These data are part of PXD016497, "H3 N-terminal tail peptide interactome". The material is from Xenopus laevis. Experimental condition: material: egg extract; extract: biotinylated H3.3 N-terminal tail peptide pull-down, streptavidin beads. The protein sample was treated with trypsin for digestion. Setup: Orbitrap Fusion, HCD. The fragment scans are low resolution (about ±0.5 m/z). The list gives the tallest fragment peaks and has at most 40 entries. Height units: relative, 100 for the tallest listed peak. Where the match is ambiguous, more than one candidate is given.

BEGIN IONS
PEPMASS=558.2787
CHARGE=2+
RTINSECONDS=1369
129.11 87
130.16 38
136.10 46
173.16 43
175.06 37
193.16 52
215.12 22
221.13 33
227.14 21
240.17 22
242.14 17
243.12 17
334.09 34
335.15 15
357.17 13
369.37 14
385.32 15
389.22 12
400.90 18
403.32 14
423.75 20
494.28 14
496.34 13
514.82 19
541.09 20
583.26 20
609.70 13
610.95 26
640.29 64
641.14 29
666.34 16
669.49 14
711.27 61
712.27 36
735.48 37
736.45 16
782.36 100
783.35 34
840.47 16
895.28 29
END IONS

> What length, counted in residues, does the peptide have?
Residue count: 11.

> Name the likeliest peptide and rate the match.
GYLAAGSSYAR (prob. 99%)

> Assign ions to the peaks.
y1 at 175.06; y4 at 496.34; y5 at 583.26; y6 at 640.29; y7 at 711.27; y8 at 782.36; y9 at 895.28; b2 at 221.13; b3 at 334.09; a2 at 193.16; imm(Y) at 136.10; y6 iso1 at 641.14; y7 iso1 at 712.27; y8 iso1 at 783.35

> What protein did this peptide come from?
TATA-binding protein interacting (TIP20) domain-containing protein (XELAEV_18017531mg, A0A974DDC4), residues 1051 to 1061; number of other genes with the same peptide: 2.

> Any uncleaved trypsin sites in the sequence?
No missed cleavages.

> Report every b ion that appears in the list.
b2 and b3.